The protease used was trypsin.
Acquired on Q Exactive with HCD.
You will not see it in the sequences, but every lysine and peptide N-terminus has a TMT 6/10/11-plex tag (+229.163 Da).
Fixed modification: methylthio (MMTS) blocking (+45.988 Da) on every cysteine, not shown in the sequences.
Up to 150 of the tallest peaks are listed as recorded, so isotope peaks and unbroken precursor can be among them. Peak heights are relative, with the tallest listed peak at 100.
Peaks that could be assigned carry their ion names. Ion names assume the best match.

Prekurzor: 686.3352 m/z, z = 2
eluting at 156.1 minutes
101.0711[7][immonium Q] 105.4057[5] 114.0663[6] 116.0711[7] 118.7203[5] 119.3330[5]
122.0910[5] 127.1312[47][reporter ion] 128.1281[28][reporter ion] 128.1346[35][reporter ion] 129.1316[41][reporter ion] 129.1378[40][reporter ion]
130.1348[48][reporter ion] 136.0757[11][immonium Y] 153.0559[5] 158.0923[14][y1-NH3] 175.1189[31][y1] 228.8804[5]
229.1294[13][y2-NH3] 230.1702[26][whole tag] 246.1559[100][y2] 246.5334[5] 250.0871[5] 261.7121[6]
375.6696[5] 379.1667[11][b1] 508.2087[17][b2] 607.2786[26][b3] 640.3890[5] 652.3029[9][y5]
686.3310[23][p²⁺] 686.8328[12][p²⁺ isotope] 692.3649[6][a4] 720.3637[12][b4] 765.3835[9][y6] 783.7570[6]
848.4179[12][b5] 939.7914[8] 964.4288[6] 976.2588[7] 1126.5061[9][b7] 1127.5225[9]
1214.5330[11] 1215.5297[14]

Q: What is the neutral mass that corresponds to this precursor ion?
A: By the relation M = (m/z − 1.00728) × 2, M is 1370.656 Da.

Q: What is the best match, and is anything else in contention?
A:
- CEVLQYDAR (confidence 0.99)

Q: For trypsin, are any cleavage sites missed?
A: No missed cleavages.

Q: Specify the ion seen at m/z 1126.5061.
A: The signal at m/z 1126.5061 is annotated b7: the first 7 residues (CEVLQYD), charge 1+.